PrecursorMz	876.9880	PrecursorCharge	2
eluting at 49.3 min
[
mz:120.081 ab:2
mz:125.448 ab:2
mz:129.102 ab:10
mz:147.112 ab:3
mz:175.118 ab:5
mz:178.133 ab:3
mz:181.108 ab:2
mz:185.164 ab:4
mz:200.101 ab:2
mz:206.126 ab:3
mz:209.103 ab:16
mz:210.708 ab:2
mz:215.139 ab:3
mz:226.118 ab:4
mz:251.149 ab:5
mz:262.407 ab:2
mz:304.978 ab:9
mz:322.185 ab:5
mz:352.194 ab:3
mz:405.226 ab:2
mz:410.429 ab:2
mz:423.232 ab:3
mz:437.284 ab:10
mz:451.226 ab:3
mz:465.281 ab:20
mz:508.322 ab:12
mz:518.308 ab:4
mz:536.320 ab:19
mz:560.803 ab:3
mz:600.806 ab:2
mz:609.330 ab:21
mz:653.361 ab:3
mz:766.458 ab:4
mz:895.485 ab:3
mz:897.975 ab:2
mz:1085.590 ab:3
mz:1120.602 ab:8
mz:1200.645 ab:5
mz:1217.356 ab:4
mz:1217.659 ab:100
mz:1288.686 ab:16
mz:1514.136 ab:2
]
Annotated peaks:
m/z 175.118: y1
m/z 653.361: y6
m/z 766.458: y7
m/z 895.485: y8
m/z 1120.602: y10
m/z 560.803: y10(2+)
m/z 1217.659: y11
m/z 609.330: y11(2+)
m/z 1288.686: y12
m/z 215.139: b2
m/z 465.281: b4
m/z 536.320: b5
m/z 1200.645: y11-NH3
m/z 518.308: b5-H2O
m/z 437.284: a4
m/z 508.322: a5
m/z 181.108: int(HA-CO)
m/z 209.103: int(HA)
m/z 226.118: int(PQ)
m/z 251.149: int(IH)
m/z 322.185: int(IHA)
m/z 352.194: int(TIH)
m/z 423.232: int(TIHA)
Rank 1: LTIHAPPQELGPPVQR, 0.99
Mods: none; Share of listed intensity explained: 81%; Cleavages seen: 8 of 15; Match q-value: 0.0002; Source protein: Nucleoprotein TPR (Tpr, F6ZDS4); Precursor neutral mass: 1751.961 Da

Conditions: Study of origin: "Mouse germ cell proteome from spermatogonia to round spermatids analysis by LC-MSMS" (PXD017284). Biological source: Mus musculus. Sample conditions: material: male germ cells; fraction: fraction 4. The proteins underwent trypsin digestion. The mass spectrometer used was Q Exactive HF, with HCD as the fragmentation method.